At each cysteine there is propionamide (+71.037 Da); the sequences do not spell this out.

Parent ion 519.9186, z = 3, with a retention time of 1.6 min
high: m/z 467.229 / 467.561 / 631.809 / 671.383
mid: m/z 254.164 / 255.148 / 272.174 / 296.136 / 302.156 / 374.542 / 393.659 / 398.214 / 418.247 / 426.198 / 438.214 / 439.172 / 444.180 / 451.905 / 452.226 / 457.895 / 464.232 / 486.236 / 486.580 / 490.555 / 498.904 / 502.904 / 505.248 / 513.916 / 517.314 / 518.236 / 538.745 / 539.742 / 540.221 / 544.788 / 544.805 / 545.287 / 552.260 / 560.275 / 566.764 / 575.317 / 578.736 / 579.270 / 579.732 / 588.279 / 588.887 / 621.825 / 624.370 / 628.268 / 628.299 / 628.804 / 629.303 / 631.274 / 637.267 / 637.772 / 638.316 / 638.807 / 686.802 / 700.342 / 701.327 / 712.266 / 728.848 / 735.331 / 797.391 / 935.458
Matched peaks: {"418.247": "y4", "517.314": "y5", "671.383": "y7", "544.788": "y10 2+", "631.809": "y11 2+", "700.342": "y12 2+", "467.229": "y12 3+", "728.848": "y13 2+", "486.236": "y13 3+", "296.136": "b3", "444.180": "b7 2+", "513.916": "parent-H2O 3+", "467.561": "y12 3+ isotope", "545.287": "y10 2+ isotope"}
Potential peptides:
#1 TGHCSCRPGVSGVR, probability 0.99
Modifications: only the fixed ones | Mass error: +2.5 ppm | Backbone bonds with an ion: 7 of 13 | Protein: Laminin subunit beta-2 (LAMB2, P55268) | Taxon: Homo sapiens | Cleavage: one end was not made by the enzyme | Stretches of unproven order: S5-R7, P8-G9, S11-R14

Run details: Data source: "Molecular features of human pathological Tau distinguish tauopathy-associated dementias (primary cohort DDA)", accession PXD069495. Sample source (organism): Homo sapiens. Sample details: material: cerebral cortex; clinical group: Alzheimer disease; extract: sarkosyl-insoluble fraction. Enzyme used for proteolysis: trypsin. Instrument of acquisition: timsTOF Pro.